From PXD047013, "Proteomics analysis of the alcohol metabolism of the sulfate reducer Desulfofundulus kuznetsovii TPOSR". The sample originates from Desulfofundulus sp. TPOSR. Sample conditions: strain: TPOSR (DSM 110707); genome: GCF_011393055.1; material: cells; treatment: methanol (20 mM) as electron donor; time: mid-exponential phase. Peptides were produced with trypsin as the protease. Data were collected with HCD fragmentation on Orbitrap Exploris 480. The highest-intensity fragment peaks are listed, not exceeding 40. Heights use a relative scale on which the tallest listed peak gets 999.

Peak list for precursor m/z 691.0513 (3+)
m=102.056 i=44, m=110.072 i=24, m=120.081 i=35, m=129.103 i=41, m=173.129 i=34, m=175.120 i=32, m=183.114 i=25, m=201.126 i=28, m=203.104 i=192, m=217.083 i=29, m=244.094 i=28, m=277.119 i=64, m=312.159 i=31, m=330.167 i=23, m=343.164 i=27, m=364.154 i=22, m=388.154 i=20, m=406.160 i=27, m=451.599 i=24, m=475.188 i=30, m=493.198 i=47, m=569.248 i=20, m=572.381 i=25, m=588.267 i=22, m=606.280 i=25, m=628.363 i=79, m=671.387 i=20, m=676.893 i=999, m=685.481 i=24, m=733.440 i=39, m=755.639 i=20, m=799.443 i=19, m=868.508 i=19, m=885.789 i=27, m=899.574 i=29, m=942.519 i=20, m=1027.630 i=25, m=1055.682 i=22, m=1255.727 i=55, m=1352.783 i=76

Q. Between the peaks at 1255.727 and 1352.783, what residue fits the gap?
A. The interval measures 97.056 and matches proline (P), residue mass 97.053.

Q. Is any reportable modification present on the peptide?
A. No reportable modification.

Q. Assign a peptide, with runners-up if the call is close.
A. LSEFEIPPMQDVLLVGKR, 0.99

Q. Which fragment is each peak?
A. imm. E 102.056 | imm. F 120.081 | a2 173.129 | y1 175.120 | b2-H2O 183.114 | b2 201.126 | int. SE 217.083 | int. QD 244.094 | int. EF 277.119 | b3-H2O 312.159 | b3 330.167 | int. QDV 343.164 | int. SEF 364.154 | int. EFE-H2O 388.154 | int. EFE 406.160 | int. SEFE 493.198 | y5 572.381 | b5-H2O 588.267 | b5 606.280 | y11^2 628.363 | y12^2 676.893 | y6 685.481 | y13^2 733.440 | y8 899.574 | y9 1027.630 | y11 1255.727 | y12 1352.783

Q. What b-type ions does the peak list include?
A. b2, b3 and b5.